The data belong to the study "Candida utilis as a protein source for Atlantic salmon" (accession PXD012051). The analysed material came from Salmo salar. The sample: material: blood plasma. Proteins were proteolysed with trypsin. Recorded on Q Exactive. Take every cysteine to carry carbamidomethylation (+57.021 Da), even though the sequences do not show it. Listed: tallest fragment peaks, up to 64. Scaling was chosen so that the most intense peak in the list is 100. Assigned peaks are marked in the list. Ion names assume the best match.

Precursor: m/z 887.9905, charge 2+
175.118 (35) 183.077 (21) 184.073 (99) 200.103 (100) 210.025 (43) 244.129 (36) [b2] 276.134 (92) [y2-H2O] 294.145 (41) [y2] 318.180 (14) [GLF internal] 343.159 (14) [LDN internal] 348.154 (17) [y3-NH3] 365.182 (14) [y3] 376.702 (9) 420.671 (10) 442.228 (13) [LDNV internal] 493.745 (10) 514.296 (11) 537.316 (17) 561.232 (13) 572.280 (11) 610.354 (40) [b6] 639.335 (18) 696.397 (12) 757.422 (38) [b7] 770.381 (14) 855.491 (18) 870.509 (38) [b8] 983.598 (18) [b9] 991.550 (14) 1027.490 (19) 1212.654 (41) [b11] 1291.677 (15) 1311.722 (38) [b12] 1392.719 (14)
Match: KDPVGLFLLDNVVAQF
Match probability: 99%
Other candidates: -
PTMs: none | Theoretical neutral mass: 1773.9665 Da | Share of listed intensity explained: 47% | Backbone bonds with an ion: 9 of 15 | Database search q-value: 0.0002 | Specificity: one end was not made by the enzyme | Order not fixed by the main ion series: K1-D2, P3-L6, D10-N11, Q15-F16